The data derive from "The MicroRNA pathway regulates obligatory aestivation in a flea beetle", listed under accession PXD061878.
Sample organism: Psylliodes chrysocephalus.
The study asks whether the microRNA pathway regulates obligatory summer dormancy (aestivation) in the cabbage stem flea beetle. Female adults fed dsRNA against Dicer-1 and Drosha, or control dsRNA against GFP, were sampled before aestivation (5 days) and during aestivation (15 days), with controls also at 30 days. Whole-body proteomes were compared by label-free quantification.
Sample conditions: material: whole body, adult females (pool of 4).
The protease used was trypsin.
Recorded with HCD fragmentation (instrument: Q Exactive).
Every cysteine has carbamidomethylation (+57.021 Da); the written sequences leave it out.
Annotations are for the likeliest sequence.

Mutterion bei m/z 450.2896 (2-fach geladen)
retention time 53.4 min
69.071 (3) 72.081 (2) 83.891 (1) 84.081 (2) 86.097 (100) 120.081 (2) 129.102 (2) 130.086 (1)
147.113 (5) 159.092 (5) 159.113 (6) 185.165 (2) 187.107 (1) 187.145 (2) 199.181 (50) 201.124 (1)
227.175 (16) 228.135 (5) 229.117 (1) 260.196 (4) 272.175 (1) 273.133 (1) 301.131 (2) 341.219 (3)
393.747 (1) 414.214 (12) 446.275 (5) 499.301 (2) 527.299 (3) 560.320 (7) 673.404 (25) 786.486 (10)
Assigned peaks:
86.10: imm(L/I)
199.18: a2
673.40: y5
227.18: b2
414.21: internal LNW
786.49: y6
560.32: y4
159.09: imm(W)
147.11: y1
228.14: internal LN
446.28: y3
260.20: y2
527.30: internal LLNW
341.22: internal LLN
129.10: y1-H2O
301.13: internal NW
84.08: imm(K-NH3)
130.09: y1-NH3
393.75: y6²⁺
273.13: internal NW-CO
Sequence: ILLNWIK 0.99
PTMs: none | Formula: C45H74N10O9 | Calculated mass: 898.5640 Da | Precursor error: +0.7 ppm | Share of listed intensity explained: 92% | Backbone bonds with an ion: 6 of 6 | Neutral mass: 898.565 Da | Order taken from the database: none